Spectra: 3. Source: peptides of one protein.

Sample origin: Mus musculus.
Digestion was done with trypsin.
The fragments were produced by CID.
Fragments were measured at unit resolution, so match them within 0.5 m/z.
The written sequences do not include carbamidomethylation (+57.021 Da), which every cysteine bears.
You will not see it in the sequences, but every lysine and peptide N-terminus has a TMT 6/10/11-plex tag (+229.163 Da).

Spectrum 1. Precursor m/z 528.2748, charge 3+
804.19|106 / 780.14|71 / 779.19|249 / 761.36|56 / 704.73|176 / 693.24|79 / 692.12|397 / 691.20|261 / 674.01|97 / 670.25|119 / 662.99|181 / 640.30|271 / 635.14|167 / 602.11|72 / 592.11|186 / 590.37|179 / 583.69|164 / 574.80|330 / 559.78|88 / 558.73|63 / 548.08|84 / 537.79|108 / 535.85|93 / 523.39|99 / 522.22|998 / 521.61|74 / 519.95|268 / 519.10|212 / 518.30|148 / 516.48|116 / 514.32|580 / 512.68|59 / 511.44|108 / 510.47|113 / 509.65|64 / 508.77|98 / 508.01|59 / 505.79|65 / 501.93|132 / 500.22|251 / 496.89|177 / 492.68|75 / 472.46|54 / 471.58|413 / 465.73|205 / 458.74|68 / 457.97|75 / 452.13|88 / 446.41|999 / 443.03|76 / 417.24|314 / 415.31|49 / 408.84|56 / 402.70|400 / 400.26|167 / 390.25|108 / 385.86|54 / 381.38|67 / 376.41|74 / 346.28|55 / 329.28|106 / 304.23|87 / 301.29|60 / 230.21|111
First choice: NAFEISGSMIER (99%)
Ions assigned: 390.25 [y7++], 402.70 [b5++], 417.24 [y3], 446.41 [b6++ or y8++], 465.73 [b7-H2O++], 518.30 [b8++], 522.22 [parent-H2O+++], 548.08 [y4], 574.80 [b9-H2O++], 583.69 [b9++], 635.14 [y5], 640.30 [b10++], 691.20 [b4], 692.12 [y6], 693.24 [y6 M+1], 704.73 [b11++], 779.19 [y7], 780.14 [y7 M+1]

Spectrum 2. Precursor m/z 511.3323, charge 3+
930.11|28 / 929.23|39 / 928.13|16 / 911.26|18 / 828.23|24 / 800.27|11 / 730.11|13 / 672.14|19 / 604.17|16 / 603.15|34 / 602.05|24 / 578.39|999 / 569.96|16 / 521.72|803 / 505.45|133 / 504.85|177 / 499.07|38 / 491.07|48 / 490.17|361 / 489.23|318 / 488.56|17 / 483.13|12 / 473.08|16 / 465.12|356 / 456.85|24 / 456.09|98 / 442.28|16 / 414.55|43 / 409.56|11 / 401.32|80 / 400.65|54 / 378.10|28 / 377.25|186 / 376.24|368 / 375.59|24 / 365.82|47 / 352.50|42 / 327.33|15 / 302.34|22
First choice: VLSSLVTLNK (99%)
Ions assigned: 352.50 [y4++], 376.24 [y1], 414.55 [b6++], 456.09 [b7-H2O++], 465.12 [b7++], 490.17 [y2], 491.07 [y2 M+1], 505.45 [parent-H2O+++], 521.72 [b8++], 578.39 [b9++], 602.05 [y9++], 603.15 [y3], 604.17 [y3 M+1], 828.23 [b6], 929.23 [b7], 930.11 [b7 M+1]

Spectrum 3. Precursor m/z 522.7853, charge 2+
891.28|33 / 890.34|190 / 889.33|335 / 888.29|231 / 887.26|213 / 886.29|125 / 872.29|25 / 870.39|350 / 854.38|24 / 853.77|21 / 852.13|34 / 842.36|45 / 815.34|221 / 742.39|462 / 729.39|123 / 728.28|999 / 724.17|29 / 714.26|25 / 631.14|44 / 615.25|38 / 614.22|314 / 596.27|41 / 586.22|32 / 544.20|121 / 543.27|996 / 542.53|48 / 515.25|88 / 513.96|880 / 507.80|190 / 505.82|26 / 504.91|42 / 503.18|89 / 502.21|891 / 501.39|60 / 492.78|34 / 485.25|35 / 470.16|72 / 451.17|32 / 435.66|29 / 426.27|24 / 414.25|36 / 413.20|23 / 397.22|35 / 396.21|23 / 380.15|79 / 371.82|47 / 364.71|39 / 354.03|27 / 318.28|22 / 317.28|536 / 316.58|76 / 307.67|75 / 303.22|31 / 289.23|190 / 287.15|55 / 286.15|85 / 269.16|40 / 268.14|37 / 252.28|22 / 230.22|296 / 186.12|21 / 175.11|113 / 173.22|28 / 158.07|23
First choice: SPEAQQR (99%)
Ions assigned: 158.07 [y1-NH3], 175.11 [y1], 286.15 [y2-NH3], 289.23 [a1], 303.22 [y2], 317.28 [b1], 396.21 [b2-H2O], 413.20 [y3-H2O], 414.25 [b2], 485.25 [y4-NH3], 502.21 [y4], 503.18 [y4 M+1], 513.96 [parent-H2O++], 515.25 [a3], 543.27 [b3], 544.20 [b3 M+1], 596.27 [b4-H2O], 614.22 [b4], 615.25 [b4 M+1], 728.28 [y6], 729.39 [y6 M+1], 742.39 [b5], 870.39 [b6]

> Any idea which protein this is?
Rho guanine nucleotide exchange factor 7 (Arhgef7, Q9ES28).

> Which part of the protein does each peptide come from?
VLSSLVTLNK (100-109), SPEAQQR (318-324), NAFEISGSMIER (523-534).

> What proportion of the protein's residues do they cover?
Residue count: 29 covered of 862 total (3%).